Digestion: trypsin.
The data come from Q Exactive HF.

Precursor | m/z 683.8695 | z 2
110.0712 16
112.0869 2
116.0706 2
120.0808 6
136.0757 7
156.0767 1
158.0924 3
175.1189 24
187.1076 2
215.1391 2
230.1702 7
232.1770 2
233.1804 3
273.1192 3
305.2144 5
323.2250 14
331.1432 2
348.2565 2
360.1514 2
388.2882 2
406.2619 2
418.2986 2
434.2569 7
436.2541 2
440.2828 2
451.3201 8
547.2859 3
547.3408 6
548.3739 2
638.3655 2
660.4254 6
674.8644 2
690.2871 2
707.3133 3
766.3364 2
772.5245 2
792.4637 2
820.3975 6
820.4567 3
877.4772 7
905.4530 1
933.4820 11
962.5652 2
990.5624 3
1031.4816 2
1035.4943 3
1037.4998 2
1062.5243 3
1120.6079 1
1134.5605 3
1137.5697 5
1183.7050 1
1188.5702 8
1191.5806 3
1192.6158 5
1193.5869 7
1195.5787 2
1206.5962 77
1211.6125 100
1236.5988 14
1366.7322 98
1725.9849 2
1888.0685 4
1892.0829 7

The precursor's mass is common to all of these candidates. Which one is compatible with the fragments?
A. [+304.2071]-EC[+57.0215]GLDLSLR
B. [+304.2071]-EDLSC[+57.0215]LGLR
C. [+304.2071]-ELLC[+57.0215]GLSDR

Best fit: C
b and y ions matched to peaks: 4 for A, 4 for B and 12 for C.

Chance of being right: 0.99
Explained peaks: precursor+ 1366.7322, y1+ 175.1189, y8+ 933.4820, b5+ 877.4772, b1+ 434.2569, b2+ 547.3408, y7+ 820.3975, b3+ 660.4254, intact tag 305.2144, b8+ 1192.6158, y1-NH3+ 158.0924, y6+ 707.3133, b6+ 990.5624, y5+ 547.2859, b4+ 820.4567, y2-NH3+ 273.1192, precursor-H2O++ 674.8644, y3-NH3+ 360.1514, imm R-NH3 112.0869, y6-NH3+ 690.2871, a6+ 962.5652, a1+ 406.2619, a4+ 792.4637